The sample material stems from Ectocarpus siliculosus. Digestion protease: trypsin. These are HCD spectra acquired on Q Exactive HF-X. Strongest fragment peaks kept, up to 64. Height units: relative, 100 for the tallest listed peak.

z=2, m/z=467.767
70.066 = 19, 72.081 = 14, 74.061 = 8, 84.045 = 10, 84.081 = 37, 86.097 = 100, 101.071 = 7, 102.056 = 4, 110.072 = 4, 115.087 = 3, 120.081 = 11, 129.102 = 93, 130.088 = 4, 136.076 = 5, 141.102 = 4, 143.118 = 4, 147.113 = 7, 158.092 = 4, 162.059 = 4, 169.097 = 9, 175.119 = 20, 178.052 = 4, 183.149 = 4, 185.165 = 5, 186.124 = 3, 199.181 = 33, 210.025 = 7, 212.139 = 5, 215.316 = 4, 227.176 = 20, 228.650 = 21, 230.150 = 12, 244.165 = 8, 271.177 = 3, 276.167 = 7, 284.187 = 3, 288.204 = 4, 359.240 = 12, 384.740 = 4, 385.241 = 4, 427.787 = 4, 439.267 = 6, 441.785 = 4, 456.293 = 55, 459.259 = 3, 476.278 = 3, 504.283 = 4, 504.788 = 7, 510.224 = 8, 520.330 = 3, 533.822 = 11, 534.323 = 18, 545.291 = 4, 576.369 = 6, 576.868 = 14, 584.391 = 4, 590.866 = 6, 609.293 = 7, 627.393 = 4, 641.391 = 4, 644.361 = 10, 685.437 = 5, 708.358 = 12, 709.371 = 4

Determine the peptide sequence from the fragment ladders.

The precursor's neutral mass is 933.519 Da, given m/z 467.767 and charge 2+.

The y ladder begins at 19.018 (water plus a proton) and is read from the C-terminus:
y1 147.113: +128.095 = K
y(n) 510.224: +363.111 = an unresolved gap
y(n) 609.293: +99.069 = V
y(n) 708.358: +99.065 = V
Gap between the last y ion and the whole peptide (MH+): 226.17 = tentatively L/I + L/I

From these steps alone: <226.17>VV<363.111>K.

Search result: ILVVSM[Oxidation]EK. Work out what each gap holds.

- IL: calculated 226.168, observed 226.17
- SM[Oxidation]E: calculated 363.110, observed 363.111
Calculated mass 933.521 Da; observed 933.519 Da.

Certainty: probable
Peak labels: {"72.081": "imm V", "84.045": "imm E-H2O", "84.081": "imm K-NH3", "86.097": "imm L/I", "102.056": "imm E", "129.102": "y1-H2O", "130.088": "y1-NH3", "147.113": "y1", "199.181": "a2", "227.176": "b2", "459.259": "p-NH3²⁺", "510.224": "y4", "545.291": "y5-CH4SO", "609.293": "y5", "644.361": "y6-CH4SO", "708.358": "y6"}